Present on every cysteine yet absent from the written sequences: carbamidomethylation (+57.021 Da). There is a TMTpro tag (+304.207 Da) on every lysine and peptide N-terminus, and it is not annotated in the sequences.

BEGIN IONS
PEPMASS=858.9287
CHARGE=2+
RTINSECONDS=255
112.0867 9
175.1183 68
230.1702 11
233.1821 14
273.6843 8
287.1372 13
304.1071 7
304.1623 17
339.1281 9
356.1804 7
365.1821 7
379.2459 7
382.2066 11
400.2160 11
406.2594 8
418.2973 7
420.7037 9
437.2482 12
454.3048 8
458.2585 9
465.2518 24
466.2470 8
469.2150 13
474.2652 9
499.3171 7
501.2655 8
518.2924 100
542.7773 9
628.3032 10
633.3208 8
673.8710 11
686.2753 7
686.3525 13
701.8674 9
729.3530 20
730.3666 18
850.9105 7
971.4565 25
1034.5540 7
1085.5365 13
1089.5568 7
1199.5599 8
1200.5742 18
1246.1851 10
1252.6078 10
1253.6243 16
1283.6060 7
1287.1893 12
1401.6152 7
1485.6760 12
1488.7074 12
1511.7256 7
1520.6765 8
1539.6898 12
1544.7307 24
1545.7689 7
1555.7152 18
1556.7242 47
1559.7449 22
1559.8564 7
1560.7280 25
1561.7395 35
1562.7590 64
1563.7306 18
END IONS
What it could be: {"CYTQNIDTLER": "99%"}
Share of listed intensity explained: 36%; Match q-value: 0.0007; Source protein: NAD-dependent protein deacetylase sirtuin-2 (SIRT2, Q8IXJ6); Location: 164-174; Species: Homo sapiens; Measured neutral mass: 1715.843 Da
Fragment matches:
518.29 → y4
175.12 → y1
971.46 → b5
465.25 → b1
729.35 → b3
304.16 → y2
287.14 → y2-17
437.25 → a1
400.22 → y3-17
628.30 → b2
1252.61 → y10
112.09 → imm(R-17)
1199.56 → b7
633.32 → y5
501.27 → y4-17
1089.56 → y9
1283.61 → b8-17

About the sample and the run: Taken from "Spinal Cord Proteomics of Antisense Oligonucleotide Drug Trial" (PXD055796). Taxon: Homo sapiens. Recorded for this sample: run type: fraction series; material: spinal cord tissue; extract: high-pH reversed-phase peptide fraction; fraction: 54. Protein cleavage by trypsin. Instrument used: Orbitrap Astral. Fragmentation used: HCD.